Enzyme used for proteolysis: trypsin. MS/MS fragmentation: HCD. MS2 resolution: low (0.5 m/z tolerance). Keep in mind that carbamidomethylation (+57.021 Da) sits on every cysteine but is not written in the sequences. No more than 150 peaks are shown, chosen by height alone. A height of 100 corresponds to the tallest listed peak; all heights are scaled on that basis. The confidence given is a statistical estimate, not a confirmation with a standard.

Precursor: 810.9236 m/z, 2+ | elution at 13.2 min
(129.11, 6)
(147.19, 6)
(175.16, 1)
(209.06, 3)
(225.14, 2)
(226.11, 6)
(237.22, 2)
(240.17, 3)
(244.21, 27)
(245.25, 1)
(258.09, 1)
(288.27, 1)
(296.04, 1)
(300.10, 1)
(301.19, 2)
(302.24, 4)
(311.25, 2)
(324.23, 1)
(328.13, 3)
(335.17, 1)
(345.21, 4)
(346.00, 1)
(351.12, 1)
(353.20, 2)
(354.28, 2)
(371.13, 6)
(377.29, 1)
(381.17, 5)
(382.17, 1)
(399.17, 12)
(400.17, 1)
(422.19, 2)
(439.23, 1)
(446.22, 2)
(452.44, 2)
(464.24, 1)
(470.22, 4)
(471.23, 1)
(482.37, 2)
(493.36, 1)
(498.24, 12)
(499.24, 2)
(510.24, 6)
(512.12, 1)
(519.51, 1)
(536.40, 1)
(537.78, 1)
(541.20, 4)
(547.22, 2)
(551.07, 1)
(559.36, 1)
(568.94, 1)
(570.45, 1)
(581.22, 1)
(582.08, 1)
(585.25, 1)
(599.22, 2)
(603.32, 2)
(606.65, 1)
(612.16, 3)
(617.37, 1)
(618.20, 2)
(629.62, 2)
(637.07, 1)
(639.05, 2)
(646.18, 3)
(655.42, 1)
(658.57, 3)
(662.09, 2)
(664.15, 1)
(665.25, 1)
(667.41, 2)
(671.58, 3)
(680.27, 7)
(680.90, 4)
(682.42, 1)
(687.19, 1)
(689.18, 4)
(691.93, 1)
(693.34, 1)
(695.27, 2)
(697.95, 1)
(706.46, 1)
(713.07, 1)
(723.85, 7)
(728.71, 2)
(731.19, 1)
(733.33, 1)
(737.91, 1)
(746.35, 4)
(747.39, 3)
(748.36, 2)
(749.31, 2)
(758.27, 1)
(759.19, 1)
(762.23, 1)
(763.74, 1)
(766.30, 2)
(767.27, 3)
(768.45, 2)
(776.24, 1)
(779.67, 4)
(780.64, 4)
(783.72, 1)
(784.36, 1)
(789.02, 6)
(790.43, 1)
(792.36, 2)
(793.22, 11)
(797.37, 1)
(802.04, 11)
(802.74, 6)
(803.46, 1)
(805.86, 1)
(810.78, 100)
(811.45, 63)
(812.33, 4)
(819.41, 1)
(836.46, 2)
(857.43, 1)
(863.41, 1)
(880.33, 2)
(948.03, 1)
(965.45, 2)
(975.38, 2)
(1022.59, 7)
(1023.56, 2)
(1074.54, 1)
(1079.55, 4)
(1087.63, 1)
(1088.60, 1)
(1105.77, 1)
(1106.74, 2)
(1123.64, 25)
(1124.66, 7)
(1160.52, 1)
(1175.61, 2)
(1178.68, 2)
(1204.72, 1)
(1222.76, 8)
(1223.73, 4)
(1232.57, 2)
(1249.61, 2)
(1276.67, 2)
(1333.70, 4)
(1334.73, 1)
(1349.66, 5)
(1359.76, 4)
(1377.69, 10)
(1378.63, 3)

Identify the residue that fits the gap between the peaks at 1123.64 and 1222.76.
gap=99.12; residue=valine (V); residue mass=99.07

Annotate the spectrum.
{"244.21": "y2", "345.21": "y3", "446.22": "y4", "965.45": "y8", "1022.59": "y9", "1123.64": "y10", "1222.76": "y11", "612.16": "y11(2+)", "1359.76": "y12", "723.85": "y13(2+)", "175.16": "b2", "399.17": "b4", "498.24": "b5", "599.22": "b6", "819.41": "b8", "1074.54": "b10", "1175.61": "b11", "1276.67": "b12", "1377.69": "b13", "129.11": "y1-H2O", "226.11": "y2-H2O", "328.13": "y3-NH3", "1204.72": "y11-H2O", "671.58": "y12-H2O(2+)", "381.17": "b4-H2O", "581.22": "b6-H2O", "371.13": "a4", "470.22": "a5", "1349.66": "a13", "802.04": "precursor-H2O(2+)", "382.17": "b4-H2O isotope", "400.17": "b4 isotope", "499.24": "b5 isotope", "1023.56": "y9 isotope", "1124.66": "y10 isotope", "1223.73": "y11 isotope", "1378.63": "b13 isotope"}

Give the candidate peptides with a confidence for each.
SSSHVTGYRVTTTPK
Confidence: firm, 99%

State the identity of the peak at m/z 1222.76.
For m/z 1222.76, the assignment is y11: the last 11 residues (VTGYRVTTTPK), charge 1+.

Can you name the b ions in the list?
b2, b4, b5, b6, b8, b10, b11, b12 and b13.

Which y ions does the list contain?
y2, y3, y4, y8, y9, y10, y11, y12 and y13.